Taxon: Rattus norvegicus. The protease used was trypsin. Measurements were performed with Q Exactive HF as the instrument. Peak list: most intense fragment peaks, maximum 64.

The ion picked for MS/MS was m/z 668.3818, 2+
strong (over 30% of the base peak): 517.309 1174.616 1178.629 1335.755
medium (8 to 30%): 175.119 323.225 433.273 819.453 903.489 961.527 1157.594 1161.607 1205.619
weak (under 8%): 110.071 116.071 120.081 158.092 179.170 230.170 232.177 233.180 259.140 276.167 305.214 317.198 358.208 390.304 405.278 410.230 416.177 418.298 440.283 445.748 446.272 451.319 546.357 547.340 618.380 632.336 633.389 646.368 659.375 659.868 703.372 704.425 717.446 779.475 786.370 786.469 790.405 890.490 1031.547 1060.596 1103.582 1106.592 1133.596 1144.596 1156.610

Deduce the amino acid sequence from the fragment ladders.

A precursor at m/z 668.3818 with charge 2+ means a neutral mass of 1334.749 Da.

Start at 19.018 (water plus a proton) and follow the y series from the C-terminus:
y1 175.119: +156.101 = R
y2 276.167: +101.048 = T
y4 446.272: +170.105 = maybe A + V, or G + L/I; order not shown
y5 517.309: +71.037 = A
y6 632.336: +115.027 = D
y7 703.372: +71.036 = A
y8 790.405: +87.033 = S
y9 903.489: +113.084 = L/I
End of the y ladder to MH+: 432.27 = Q with the terminal +304.21

From the N-terminus, the b series, with one proton (1.007) as its origin:
b1 433.273: +432.266 = Q with the terminal +304.21
b2 546.357: +113.084 = L/I
b3 633.389: +87.032 = S
b4 704.425: +71.036 = A
b5 819.453: +115.028 = D
b6 890.490: +71.037 = A
b7 961.527: +71.037 = A
b8 1060.596: +99.069 = V
Spacing between the final b ion and MH+ minus water: 257.15 = maybe R + T; order not shown

Calculated mass 1334.748 Da; matched peptide [+304.2071]-QLSADAAVTR. The ladders do not distinguish L from I.

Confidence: secure, 99%
Assigned peaks: 158.092 is y_1-NH3; 175.119 is y_1; 259.140 is y_2-NH3; 276.167 is y_2; 305.214 is cleaved tag; 358.208 is y_3-NH3; 405.278 is a_1; 433.273 is b_1; 446.272 is y_4; 517.309 is y_5; 546.357 is b_2; 632.336 is y_6; 633.389 is b_3; 659.375 is prec-H2O++; 659.868 is prec-NH3++; 703.372 is y_7; 704.425 is b_4; 790.405 is y_8; 819.453 is b_5; 890.490 is b_6; 903.489 is y_9; 961.527 is b_7; 1060.596 is b_8; 1335.755 is prec